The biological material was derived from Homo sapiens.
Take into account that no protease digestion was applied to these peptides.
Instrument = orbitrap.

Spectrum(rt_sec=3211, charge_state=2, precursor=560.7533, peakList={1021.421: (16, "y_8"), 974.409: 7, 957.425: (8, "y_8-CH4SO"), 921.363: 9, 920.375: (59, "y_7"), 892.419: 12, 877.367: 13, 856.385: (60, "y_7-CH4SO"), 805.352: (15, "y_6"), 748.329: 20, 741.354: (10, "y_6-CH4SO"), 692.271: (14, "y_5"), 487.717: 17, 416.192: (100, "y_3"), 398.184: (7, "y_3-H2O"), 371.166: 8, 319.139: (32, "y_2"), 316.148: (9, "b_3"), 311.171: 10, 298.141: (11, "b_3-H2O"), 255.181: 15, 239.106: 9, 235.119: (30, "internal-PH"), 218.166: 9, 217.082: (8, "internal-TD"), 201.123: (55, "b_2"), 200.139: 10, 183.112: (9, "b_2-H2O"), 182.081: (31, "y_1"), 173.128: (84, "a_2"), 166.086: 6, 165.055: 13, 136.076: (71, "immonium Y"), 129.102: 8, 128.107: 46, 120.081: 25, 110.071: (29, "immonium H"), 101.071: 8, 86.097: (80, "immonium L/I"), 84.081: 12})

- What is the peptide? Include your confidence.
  {"VTDLEM(+15.99)PHY": "99%"}

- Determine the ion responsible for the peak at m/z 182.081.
  That's y_1 at m/z 182.081, in other words the last residue (Y), charge 1+.

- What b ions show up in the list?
  b2 and b3.

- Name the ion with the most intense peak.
  m/z 416.192 is y_3: the last 3 residues (PHY), charge 1+.